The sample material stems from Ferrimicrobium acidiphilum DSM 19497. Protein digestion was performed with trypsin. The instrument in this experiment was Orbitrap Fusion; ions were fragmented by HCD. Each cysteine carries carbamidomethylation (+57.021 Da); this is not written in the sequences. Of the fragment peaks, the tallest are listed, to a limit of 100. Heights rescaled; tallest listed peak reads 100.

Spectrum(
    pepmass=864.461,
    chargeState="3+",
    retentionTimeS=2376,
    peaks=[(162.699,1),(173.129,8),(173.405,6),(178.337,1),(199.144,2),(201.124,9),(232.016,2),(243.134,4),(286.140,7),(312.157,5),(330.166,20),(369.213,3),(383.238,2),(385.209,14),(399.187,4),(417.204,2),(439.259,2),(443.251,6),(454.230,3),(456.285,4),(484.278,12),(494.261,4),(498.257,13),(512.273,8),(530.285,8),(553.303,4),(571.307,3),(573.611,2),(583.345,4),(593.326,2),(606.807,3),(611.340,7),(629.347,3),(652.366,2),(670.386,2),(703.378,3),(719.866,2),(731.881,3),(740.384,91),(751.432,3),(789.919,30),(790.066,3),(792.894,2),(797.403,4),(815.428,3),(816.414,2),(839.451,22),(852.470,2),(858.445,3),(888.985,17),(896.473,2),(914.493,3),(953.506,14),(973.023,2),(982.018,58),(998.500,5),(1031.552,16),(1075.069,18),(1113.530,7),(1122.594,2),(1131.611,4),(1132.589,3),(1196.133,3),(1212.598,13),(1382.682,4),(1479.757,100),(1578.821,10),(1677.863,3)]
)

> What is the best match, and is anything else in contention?
SLELSVGEVVVPGIVDASHAEQLSR
Posterior probability: 0.99

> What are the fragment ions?
703.378  y6
998.500  y9
1113.530  y10
1212.598  y11
606.807  y11²⁺
1479.757  y14
740.384  y14²⁺
1578.821  y15
789.919  y15²⁺
839.451  y16²⁺
888.985  y17²⁺
953.506  y18²⁺
982.018  y19²⁺
1031.552  y20²⁺
1075.069  y21²⁺
1131.611  y22²⁺
1196.133  y23²⁺
201.124  b2
330.166  b3
443.251  b4
530.285  b5
629.347  b6
914.493  b9
312.157  b3-H2O
512.273  b5-H2O
611.340  b6-H2O
797.403  b8-H2O
896.473  b9-H2O
173.129  a2
199.144  int. VV
243.134  int. LE
286.140  int. VGE
385.209  int. VGEV
553.303  int. PGIVDA

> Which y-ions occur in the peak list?
y6, y9, y10, y11, y14, y15, y16, y17, y18, y19, y20, y21, y22 and y23.

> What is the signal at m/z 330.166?
m/z: 330.166 | Ion: b3 | Description: the first 3 residues (SLE), charge 1+